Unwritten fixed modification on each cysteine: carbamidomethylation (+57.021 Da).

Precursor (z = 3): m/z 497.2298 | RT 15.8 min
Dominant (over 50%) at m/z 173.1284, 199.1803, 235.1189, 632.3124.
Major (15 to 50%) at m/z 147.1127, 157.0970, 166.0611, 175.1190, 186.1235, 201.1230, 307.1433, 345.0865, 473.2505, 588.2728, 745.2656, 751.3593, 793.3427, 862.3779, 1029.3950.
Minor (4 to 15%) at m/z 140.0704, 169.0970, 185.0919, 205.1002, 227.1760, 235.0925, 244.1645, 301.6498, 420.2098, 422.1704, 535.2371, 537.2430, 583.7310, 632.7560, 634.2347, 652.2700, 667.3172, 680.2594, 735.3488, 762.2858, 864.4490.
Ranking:
1. LIPHNGYCDGKSE, 90%
Mods: only the fixed ones | Calculated mass: 1488.6667 Da | Intensity explained: 21% | Bond coverage: 6 of 12 | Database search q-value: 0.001
Peak labels: 199.1803 a2, 227.1760 b2, 235.0925 y2, 420.2098 y4, 535.2371 y5, 583.7310 y10²⁺, 1029.3950 y9

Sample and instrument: Species sampled: Bos taurus. Sample conditions: material: anterior pituitary; time: 21 weeks of age. The peptides result from digestion with trypsin. The mass spectrometer used was Q Exactive HF, with HCD as the fragmentation method.